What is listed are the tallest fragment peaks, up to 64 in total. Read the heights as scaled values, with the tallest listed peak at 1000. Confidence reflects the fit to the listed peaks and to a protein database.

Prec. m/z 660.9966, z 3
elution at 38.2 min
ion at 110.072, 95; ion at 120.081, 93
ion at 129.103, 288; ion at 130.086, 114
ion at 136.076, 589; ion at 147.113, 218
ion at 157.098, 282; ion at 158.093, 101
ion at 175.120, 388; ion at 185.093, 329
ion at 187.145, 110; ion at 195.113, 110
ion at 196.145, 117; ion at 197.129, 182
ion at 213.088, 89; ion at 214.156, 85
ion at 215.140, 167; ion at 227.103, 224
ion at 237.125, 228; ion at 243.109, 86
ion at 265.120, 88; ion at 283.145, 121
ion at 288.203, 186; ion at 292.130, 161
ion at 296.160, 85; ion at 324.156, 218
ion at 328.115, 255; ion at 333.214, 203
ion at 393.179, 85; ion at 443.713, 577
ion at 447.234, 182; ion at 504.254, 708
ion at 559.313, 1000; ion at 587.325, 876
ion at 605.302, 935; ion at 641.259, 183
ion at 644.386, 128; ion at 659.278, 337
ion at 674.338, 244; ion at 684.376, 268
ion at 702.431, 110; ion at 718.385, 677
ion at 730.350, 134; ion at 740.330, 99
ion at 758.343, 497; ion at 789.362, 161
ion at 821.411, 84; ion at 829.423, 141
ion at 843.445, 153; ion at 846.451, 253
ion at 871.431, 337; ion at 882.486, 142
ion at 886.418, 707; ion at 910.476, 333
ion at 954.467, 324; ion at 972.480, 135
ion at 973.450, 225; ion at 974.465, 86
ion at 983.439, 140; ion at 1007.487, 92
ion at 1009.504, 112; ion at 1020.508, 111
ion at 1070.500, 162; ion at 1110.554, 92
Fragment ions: 136.076 is imm Y, 158.093 is y1-NH3, 175.120 is y1, 393.179 is int(TYQ), 447.234 is y4, 504.254 is y5, 605.302 is y6, 641.259 is b6-H2O, 659.278 is b6, 718.385 is y7, 730.350 is a7, 740.330 is b7-H2O, 758.343 is b7, 829.423 is y8-NH3, 846.451 is y8, 871.431 is b8, 954.467 is b9-H2O, 972.480 is b9, 1009.504 is y9, 1110.554 is y10
Top candidate: DRDANSVITYQLTGGNTR
Confidence: 0.99
Close rivals: none found
Formula: C81H133N27O31 | Monoisotopic mass: 1979.9661 Da | Bonds covered: 10 of 17 | Observed mass: 1979.968 Da | Stretches of unproven order: D1-S6, G15-T17

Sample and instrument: The sample was taken from Homo sapiens. Proteolytic enzyme: trypsin. The experiment used HCD for fragmentation.